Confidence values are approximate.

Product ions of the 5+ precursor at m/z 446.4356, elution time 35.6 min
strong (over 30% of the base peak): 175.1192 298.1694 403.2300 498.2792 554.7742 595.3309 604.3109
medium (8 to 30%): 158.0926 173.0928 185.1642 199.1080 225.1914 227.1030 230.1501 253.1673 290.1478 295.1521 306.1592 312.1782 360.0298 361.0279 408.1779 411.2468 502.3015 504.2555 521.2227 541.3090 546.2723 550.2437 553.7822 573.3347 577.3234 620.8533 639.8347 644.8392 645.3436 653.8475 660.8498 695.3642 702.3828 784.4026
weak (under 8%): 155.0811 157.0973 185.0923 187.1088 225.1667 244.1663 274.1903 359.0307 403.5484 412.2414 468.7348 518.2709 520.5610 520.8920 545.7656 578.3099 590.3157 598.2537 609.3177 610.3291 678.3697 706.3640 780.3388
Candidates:
  TAEEHGLRVDVLSPEPSVHR (highly likely, 90%)
Mods: none
Molecular formula: C95H154N30O32
Calculated monoisotopic mass: 2227.1345 Da
Error: +3.2 ppm
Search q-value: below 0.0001
Source protein: uroporphyrinogen-III C-methyltransferase (OGH68_20800, A0ABY6I9I9)
Position in protein: 496-515
Neutral mass: 2227.142 Da
Order taken from the database: T1-A2, E3-D10, S13-E15
Assigned peaks:
- y1, 175.12
- y2, 312.18
- y3, 411.25
- y4, 498.28
- y5, 595.33
- y5^2, 298.17
- b2, 173.09
- b10^2, 554.77
- b11^2, 604.31
- b12^2, 660.85
- y1-17, 158.09
- y2-17, 295.15
- y5-18, 577.32
- y5-17, 578.31
- y6-18, 706.36
- y11-18^2, 609.32
- b2-18, 155.08
- b10-18^2, 545.77
- b13-18^2, 695.36
- SP-28 internal, 157.10
- SP internal, 185.09
- SV internal, 187.11
- PE-28 internal, 199.11
- PE internal, 227.10

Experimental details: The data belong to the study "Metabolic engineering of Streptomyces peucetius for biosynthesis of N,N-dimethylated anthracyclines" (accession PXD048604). Species sampled: Streptomyces peucetius subsp. caesius. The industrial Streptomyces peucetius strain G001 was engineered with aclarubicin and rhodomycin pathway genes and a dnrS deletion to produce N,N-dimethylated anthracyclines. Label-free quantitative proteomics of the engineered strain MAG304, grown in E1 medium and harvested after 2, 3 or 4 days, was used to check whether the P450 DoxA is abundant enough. Peptides were generated by digestion with trypsin. Instrument: Q Exactive HF, HCD.